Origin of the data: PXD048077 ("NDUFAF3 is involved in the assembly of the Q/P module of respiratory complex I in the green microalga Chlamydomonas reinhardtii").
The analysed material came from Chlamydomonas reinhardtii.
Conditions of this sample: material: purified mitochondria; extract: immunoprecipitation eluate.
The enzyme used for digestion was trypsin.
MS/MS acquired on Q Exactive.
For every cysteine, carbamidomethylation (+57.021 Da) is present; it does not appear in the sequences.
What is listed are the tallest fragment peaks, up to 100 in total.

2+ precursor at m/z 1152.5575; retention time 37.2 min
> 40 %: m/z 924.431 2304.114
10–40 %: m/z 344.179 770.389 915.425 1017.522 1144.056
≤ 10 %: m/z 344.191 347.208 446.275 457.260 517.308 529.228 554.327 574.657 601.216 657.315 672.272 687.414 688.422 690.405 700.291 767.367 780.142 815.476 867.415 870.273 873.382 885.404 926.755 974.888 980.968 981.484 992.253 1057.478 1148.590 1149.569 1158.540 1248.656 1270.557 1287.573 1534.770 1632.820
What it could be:
#1 ITELPSEDGDVMSDGAGLAVATR (99%)
Modified residues: none
Monoisotopic mass: 2303.0951 Da
Protein: Uncharacterized protein (CHLRE_16g668350v5, A8ISL9)
Residues: 281-303
Observed mass: 2303.100 Da
Stretches of unproven order: I1-E3, S6-E7, G9-D10, S13-D14, G15-A16, G17-L18, A21-R23
Peak annotations:
b3 344.179
y3 347.208
y4 446.275
b4 457.260
y5 517.308
b5 554.327
y7 687.414
b7 770.389
y9 815.476
b8-18 867.415
b8 885.404
y19-18^2 915.425
y19^2 924.431
y20^2 980.968
y11 1017.522
b10 1057.478
prec-17^2 1144.056
y12 1148.590
b12 1287.573
prec 2304.114